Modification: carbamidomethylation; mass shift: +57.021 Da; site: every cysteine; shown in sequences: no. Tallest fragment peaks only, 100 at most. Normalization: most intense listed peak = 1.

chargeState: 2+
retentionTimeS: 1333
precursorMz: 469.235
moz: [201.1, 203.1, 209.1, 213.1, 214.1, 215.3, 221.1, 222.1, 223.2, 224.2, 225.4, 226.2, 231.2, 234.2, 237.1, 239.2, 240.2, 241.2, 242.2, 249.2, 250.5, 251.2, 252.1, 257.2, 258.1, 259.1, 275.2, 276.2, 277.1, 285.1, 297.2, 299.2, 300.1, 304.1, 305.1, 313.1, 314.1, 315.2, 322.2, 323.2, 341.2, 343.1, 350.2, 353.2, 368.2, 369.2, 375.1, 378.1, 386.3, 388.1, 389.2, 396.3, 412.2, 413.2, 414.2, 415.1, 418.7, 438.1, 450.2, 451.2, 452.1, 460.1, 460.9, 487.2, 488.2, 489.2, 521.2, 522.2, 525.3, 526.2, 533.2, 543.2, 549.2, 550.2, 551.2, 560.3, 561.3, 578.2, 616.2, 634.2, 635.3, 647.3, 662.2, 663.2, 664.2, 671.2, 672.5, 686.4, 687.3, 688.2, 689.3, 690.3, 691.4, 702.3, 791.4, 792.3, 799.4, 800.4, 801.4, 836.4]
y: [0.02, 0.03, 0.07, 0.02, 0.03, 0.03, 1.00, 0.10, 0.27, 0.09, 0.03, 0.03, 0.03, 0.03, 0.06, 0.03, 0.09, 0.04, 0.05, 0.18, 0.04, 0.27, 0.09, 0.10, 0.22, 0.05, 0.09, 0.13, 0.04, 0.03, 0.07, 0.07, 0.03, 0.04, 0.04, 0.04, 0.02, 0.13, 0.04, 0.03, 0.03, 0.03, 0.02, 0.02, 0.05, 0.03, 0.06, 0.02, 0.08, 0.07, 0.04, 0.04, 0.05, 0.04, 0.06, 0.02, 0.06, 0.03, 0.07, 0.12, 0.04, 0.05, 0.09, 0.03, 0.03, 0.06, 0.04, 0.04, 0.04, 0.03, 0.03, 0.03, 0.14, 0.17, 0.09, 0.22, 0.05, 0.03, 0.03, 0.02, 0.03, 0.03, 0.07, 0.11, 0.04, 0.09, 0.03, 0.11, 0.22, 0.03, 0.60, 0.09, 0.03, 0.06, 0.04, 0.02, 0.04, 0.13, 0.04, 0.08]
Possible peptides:
1) TFEANVEK (very strong, 99%)
PTMs: none
Elemental formula: C41H64N10O15
Calculated monoisotopic mass: 936.4553 Da
Explained intensity: 37%
Bonds covered: 7 of 7
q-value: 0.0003
Stretches of unproven order: none
Assigned peaks: y2 (276.2) | y3 (375.1) | y4 (489.2) | y5 (560.3) | y6 (689.3) | y7 (836.4) | b2 (249.2) | b3 (378.1) | b6 (662.2) | b7 (791.4) | y2-H2O (258.1) | b2-H2O (231.2) | a2 (221.1) | a3 (350.2) | y5+i (561.3) | y6+i (690.3) | b7+i (792.3)

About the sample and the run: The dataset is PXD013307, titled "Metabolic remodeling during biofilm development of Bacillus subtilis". The sample was prepared from Bacillus subtilis subsp. subtilis NCIB 3610 = ATCC 6051 = DSM 10. Conditions of this sample: strain: NCIB 3610; material: pellicle biofilm cells; time: 28 h. The protease used was trypsin. Ions fragmented via HCD. Fragments were measured at unit resolution, so match them within 0.5 m/z.